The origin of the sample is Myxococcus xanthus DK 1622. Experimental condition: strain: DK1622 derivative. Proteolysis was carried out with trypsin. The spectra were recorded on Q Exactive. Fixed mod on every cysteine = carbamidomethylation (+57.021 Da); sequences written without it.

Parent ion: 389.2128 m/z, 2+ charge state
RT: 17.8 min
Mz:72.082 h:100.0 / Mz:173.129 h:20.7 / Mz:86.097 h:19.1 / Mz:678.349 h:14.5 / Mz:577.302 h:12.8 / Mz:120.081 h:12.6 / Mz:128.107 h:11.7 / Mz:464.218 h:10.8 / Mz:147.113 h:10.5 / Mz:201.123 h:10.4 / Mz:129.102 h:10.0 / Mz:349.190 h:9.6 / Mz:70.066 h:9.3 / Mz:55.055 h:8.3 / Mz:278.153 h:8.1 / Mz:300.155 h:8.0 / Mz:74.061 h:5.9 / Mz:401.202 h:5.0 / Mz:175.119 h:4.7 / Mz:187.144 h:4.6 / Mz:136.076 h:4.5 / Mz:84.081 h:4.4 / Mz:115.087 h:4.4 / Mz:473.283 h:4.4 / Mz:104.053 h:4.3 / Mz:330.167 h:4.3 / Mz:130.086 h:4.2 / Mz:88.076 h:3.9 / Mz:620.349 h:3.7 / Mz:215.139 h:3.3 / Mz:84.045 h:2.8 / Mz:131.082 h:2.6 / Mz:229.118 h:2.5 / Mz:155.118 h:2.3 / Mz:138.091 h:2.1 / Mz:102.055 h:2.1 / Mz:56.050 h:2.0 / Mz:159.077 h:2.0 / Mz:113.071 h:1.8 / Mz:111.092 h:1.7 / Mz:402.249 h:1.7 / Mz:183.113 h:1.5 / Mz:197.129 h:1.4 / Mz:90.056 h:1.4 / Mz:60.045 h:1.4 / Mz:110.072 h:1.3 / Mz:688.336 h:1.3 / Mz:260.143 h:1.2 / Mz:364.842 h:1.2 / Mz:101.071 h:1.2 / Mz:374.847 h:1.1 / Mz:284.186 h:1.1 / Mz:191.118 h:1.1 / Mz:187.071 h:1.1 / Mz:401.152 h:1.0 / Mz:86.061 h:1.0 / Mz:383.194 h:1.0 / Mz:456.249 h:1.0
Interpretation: VTIDAMK (99%)
Mods: none
Formula: C33H60N8O11S
Calculated mass: 776.4102 Da
Protein match: Receptor family ligand-binding protein (MXAN_1151, Q1DD62)
Observed mass: 776.411 Da
Order taken from the database: none
Interpreted peaks:
* 72.08 = V immonium
* 74.06 = T immonium
* 84.08 = K-NH3 immonium
* 86.10 = L/I immonium
* 104.05 = M immonium
* 129.10 = y1-H2O
* 130.09 = y1-NH3
* 147.11 = y1
* 159.08 = int. DA-CO
* 173.13 = a2
* 183.11 = b2-H2O
* 187.07 = int. DA
* 187.14 = int. TI-CO
* 197.13 = int. TI-H2O
* 201.12 = b2
* 215.14 = int. TI
* 229.12 = int. ID
* 260.14 = y2-H2O
* 278.15 = y2
* 300.16 = int. IDA
* 330.17 = int. TID
* 349.19 = y3
* 401.20 = int. TIDA
* 464.22 = y4
* 577.30 = y5
* 678.35 = y6